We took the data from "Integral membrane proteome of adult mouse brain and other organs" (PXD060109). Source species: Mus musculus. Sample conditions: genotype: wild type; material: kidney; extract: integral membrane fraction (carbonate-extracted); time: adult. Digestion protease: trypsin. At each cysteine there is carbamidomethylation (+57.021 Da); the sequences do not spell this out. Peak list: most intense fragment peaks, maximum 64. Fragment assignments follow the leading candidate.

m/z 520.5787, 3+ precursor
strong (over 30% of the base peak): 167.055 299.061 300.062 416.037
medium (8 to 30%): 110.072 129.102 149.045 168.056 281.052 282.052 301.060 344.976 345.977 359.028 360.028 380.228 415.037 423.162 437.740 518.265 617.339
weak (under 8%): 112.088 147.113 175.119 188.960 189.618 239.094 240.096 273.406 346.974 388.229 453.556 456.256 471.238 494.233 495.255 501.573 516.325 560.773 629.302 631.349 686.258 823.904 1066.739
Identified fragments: 175.119 (y1) | 388.229 (y3) | 516.325 (y4) | 631.349 (y5) | 380.228 (y6^2) | 437.740 (y7^2) | 495.255 (y8^2) | 560.773 (y9^2) | 629.302 (y10^2) | 453.556 (y11^3) | 501.573 (y13^3) | 686.258 (b7) | 110.072 (H immonium) | 112.088 (R-17 immonium)
Suggested sequence: GSGTHMN[Deamidated]DKDKNVR, high
Molecular formula: C61H102N22O24S
Calculated monoisotopic mass: 1558.7158 Da
Mass error: -1.0 ppm
Cleavages seen: 11 of 13
Species: Mus musculus
Order not fixed by the main ion series: S2-G3, N12-V13